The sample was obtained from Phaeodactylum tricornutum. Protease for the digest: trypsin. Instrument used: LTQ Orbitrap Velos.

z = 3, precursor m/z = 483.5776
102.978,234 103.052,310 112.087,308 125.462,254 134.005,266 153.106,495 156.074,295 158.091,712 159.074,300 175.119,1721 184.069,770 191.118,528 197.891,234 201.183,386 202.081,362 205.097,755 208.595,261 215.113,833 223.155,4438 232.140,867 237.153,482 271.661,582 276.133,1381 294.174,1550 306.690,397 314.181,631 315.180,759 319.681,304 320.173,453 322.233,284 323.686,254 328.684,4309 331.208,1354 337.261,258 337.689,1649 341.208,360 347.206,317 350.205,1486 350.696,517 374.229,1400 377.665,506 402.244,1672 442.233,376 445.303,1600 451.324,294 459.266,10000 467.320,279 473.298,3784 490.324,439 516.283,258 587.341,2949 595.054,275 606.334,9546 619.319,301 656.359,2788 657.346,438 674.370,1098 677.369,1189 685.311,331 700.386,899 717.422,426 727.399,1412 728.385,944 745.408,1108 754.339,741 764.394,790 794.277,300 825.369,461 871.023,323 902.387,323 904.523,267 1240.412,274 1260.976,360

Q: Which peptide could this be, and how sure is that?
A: (+304.21)-S(+79.97)VNSAFGAVGR
Estimated confidence: confident
Lower-ranked matches: nothing close

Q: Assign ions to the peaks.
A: immonium R-NH3 = 112.087, y1-NH3 = 158.091, int. SA = 159.074, y1 = 175.119, int. NS-H2O = 184.069, int. NS = 202.081, int. FG = 205.097, y2-NH3 = 215.113, y2 = 232.140, int. AFG = 276.133, y3-NH3 = 314.181, y3 = 331.208, y4 = 402.244, y5 = 459.266, b2-H3PO4 = 473.298, b3-H3PO4 = 587.341, y6 = 606.334, b4-H3PO4 = 674.370, y7 = 677.369, b5-H3PO4 = 745.408, b4-H2O = 754.339, y8 = 764.394, b5-H2O = 825.369